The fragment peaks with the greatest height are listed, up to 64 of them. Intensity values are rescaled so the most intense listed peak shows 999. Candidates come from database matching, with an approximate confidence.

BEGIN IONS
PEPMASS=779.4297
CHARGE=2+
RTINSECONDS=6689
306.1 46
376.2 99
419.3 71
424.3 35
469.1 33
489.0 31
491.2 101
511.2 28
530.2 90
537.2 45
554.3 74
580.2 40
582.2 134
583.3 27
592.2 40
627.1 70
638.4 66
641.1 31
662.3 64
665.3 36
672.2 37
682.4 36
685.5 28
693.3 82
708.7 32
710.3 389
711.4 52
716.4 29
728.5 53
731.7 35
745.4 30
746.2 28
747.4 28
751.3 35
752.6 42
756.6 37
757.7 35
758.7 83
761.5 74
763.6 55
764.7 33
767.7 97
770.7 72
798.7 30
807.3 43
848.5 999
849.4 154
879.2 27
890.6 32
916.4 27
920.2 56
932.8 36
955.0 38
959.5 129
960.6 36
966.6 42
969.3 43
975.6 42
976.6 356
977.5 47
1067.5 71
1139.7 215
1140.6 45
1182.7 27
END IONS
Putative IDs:
* YAALYQPLFDK(tmt): 99%
PTMs: a TMT 6/10/11-plex tag on K11 | Chemical formula: C73[13C]4H113N14[15N]O19 | Explained intensity: 63% | Cleavages seen: 8 of 10 | Protein match: Nucleosome assembly protein 1-like 4 (NAP1L4, Q99733) | Protein positions: 95-105 | Residues whose order the peaks leave open: Y1-A3
Fragment annotation: 848.5 (y5), 710.3 (b6), 976.6 (y6), 1139.7 (y7), 849.4 (y5 M+1), 582.2 (b5), 959.5 (y6-NH3), 491.2 (y2), 376.2 (y1), 693.3 (b6-NH3), 1067.5 (b9), 419.3 (b4), 638.4 (y3), 711.4 (b6 M+1), 977.5 (y6 M+1), 306.1 (b3), 1140.6 (y7 M+1), 807.3 (b7), 960.6 (y6-NH3 M+1), 751.3 (y4), 583.3 (b5 M+1), 1182.7 (b10)

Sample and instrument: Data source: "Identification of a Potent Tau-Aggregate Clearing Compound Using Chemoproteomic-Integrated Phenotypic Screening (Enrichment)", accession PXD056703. Species: Homo sapiens. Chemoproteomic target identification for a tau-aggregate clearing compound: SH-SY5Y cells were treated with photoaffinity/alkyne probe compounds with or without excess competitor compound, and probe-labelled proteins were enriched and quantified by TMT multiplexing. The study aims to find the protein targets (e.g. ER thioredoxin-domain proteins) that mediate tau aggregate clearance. Sample details: strain: SH-SY5Y; material: cell lysate; extract: streptavidin enrichment of probe-labelled proteins. enzyme=trypsin. Acquisition: CID on Orbitrap Fusion Lumos. Low-resolution MS/MS; allow 0.5 m/z on fragment masses.